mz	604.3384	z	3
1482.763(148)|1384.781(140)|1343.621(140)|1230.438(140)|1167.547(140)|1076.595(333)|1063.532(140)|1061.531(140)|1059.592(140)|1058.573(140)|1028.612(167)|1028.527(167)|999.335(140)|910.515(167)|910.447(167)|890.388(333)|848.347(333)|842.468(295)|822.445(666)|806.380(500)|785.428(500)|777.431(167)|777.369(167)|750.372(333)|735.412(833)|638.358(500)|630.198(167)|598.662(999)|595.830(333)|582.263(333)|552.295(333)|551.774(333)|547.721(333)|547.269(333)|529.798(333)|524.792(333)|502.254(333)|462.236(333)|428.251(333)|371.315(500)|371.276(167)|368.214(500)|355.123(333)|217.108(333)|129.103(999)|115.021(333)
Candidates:
- KLIRPMYSSPPIHGSK (strong)
Molecular formula: C82H135N23O21S
Mass error: +0.6 ppm
Backbone bonds with an ion: 4 of 15
Neutral mass: 1809.993 Da
Stretches of unproven order: K1-L2, I3-S8, P11-K16
Peaks accounted for: 638.358 (y_6) | 735.412 (y_7) | 368.214 (y_7^2) | 822.445 (y_8) | 785.428 (y_14^2) | 1076.595 (b_9) | 129.103 (y_1-H2O) | 1058.573 (b_9-H2O) | 529.798 (b_9-H2O^2) | 598.662 (parent-NH3^3)

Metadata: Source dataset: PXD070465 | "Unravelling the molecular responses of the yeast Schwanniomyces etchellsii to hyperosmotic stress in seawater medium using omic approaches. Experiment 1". The sample: organism: Schwanniomyces etchellsii; strain: CECT 11406; material: yeast cells. The digestion used trypsin. Instrument for these spectra: TripleTOF 6600+.